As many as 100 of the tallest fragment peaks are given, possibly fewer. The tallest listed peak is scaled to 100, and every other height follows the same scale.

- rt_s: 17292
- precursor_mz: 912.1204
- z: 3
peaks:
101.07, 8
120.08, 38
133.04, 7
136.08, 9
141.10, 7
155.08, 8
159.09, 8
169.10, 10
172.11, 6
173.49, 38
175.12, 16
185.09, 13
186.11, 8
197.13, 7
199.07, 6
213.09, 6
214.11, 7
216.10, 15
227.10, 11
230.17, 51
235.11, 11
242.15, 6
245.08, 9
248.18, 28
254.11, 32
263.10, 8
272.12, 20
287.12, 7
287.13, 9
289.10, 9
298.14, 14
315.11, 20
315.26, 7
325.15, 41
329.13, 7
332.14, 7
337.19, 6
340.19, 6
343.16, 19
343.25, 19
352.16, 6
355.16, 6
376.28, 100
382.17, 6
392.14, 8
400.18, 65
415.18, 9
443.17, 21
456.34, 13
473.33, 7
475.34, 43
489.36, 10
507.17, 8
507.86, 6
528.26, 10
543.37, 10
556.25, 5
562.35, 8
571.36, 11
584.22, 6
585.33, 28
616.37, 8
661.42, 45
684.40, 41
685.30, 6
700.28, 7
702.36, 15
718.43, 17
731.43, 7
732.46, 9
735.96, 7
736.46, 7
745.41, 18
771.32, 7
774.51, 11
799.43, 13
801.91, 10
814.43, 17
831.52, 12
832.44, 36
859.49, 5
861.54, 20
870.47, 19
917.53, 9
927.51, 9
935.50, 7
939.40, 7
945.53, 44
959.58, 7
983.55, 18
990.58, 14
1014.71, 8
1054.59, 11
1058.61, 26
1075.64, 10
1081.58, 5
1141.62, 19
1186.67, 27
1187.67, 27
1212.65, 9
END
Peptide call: (+42.01)-AASAGAPAPAEGSEEALASALADVPELAR, probability 0.90
Modifications: acetylation on the N-terminus; Monoisotopic mass: 2733.3457 Da; Error: -2.3 ppm; Intensity explained: 28%; Cleavages seen: 13 of 28
Peaks accounted for:
* 175.12 = y1
* 585.33 = y5
* 684.40 = y6
* 799.43 = y7
* 870.47 = y8
* 983.55 = y9
* 1054.59 = y10
* 1141.62 = y11
* 1212.65 = y12
* 185.09 = b2
* 272.12 = b3
* 343.16 = b4
* 400.18 = b5
* 254.11 = b3-H2O
* 325.15 = b4-H2O
* 382.17 = b5-H2O
* 216.10 = internal SAG
* 287.13 = internal ASAG
* 298.14 = internal PAE
* 337.19 = internal APAP
* 340.19 = internal PEL
* 355.16 = internal PAEG
Likely interfering peptide: (+229.16)-LLC(+57.02)ESLLQPGC(+57.02)QLESLWVK(+229.16) [z=3] - y1 376.28, b2 456.34, y2 475.34, b3 616.37, y3 661.42, b4 745.41, y4 774.51, b5 832.44, y5 861.54, b6 945.53, y6 990.58, b7 1058.61, b8 1186.67

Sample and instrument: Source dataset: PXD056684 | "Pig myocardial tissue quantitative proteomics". Sampled organism(s): Sus scrofa domesticus. Sample details: strain: Large White; material: myocardial tissue. Digestion: trypsin. Mass spectrometer Orbitrap Fusion, fragmentation HCD.